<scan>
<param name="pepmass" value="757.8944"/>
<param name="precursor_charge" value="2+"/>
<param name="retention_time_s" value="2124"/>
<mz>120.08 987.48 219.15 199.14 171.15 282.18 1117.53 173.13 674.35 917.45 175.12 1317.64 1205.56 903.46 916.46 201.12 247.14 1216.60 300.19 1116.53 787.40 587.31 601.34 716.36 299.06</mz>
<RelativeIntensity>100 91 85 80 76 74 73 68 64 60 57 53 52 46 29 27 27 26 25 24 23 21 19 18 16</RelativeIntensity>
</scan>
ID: VVTVEAEADNAAVAR
Estimated confidence: 99%
Alternative assignments: none close
Modifications: none
Monoisotopic mass: 1513.7736 Da
Mass error: +0.4 ppm
Bond coverage: 8 of 14
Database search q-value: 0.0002
Observed mass: 1513.774 Da
Fragment matches:
171.15: a2
173.13: int(VT-CO)
175.12: y1
199.14: b2
201.12: int(VT)
282.18: b3-H2O
300.19: b3
601.34: y6
787.40: y8
916.46: y9
987.48: y10
1116.53: y11

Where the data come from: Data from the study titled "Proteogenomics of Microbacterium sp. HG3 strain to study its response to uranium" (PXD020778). This one is from Microbacterium sp. The proteins underwent trypsin digestion. Instrument used: Q Exactive HF.